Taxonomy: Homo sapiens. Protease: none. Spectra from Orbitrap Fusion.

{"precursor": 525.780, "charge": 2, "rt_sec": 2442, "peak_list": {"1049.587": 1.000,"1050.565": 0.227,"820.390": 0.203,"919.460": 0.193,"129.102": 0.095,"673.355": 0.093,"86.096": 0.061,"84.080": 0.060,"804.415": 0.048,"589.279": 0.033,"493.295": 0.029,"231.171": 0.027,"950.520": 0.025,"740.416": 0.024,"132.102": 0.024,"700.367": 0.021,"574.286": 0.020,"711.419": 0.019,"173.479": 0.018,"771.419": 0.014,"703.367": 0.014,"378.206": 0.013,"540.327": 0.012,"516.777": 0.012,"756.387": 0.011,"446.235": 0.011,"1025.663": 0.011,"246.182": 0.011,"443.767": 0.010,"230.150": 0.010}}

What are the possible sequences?
KQESTVM(+15.99)VL 99%

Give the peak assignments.
mz,ion
84.080,imm. K-NH3
86.096,imm. L/I
132.102,y_1
231.171,y_2
378.206,y_3
516.777,prec-H2O++
574.286,b_5
673.355,b_6
756.387,b_7-CH4SO
820.390,b_7
919.460,b_8

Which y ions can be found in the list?
y1, y2 and y3.

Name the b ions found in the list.
b5, b6, b7 and b8.